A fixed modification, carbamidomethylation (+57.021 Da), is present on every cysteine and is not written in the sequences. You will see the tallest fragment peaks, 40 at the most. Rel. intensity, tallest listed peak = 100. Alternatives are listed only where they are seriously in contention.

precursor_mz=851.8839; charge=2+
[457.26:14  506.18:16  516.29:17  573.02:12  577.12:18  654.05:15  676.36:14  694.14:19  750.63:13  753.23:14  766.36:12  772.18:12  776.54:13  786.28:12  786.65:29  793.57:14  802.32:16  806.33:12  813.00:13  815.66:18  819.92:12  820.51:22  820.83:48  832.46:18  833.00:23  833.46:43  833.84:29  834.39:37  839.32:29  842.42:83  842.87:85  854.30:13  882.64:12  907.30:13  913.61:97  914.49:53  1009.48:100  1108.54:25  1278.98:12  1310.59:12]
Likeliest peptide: YGATMAVGVSCAGTAMR
Estimated probability: 90%
Also possible: n/a
PTMs: only the fixed ones; Monoisotopic mass: 1701.7637 Da; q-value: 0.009; From protein: 26S proteasome regulatory subunit RPN2 C-terminal domain-containing protein (AB1Y20_019480, A0AB34JV60); Location: 669-685; Protein's organism: Prymnesium parvum
Annotation: y7 766.36, y10 1009.48, y11 1108.54, y13 1310.59, b7 694.14, b5-H2O 506.18, b6-H2O 577.12, b7-H2O 676.36, b9-H2O 832.46, prec-H2O^2 842.87

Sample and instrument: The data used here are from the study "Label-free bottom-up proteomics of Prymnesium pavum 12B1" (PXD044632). The sample was prepared from Prymnesium parvum. Sample conditions: strain: 12B1; material: lyophilized cell pellet; extract: tryptic peptides (urea/SDS lysate). The protease used was trypsin. Acquisition details: instrument Orbitrap Fusion, fragmentation CID. Fragment m/z values are accurate only to about 0.5.